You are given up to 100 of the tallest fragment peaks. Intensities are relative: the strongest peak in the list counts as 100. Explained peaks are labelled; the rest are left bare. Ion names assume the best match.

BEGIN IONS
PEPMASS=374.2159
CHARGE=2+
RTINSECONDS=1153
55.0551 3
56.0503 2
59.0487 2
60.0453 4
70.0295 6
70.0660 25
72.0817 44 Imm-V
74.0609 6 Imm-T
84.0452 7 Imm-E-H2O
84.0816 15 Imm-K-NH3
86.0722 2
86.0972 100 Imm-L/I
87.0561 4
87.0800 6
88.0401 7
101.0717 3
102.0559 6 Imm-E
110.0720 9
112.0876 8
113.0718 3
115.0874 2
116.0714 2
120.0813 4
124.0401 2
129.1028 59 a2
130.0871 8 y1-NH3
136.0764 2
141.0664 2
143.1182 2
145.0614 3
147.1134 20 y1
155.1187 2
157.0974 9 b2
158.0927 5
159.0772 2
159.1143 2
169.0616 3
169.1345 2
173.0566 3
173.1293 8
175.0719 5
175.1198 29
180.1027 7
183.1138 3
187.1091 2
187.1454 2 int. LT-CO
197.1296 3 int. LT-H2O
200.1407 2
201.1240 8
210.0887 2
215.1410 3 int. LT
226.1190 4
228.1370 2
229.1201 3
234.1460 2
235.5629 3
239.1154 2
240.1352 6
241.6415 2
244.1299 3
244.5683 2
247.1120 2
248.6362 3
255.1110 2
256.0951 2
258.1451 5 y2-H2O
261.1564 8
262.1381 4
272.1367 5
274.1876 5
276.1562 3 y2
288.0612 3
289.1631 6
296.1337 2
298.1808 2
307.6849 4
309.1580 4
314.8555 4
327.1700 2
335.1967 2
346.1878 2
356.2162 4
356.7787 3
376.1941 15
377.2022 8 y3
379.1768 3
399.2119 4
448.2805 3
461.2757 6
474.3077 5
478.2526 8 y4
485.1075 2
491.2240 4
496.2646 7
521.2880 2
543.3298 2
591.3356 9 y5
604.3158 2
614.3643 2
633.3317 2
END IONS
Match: GVLTTEK (confidence 0.95)
PTMs: none; Chemical formula: C32H58N8O12; Share of listed intensity explained: 48%; Organism: Homo sapiens; Precursor neutral mass: 746.417 Da; Order not shown by the fragments: G1-V2

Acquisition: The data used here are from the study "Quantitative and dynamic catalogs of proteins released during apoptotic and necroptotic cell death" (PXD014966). The specimen is from Homo sapiens. Sample details: time: 7 h; method: label-free. Digested with trypsin. These are HCD spectra.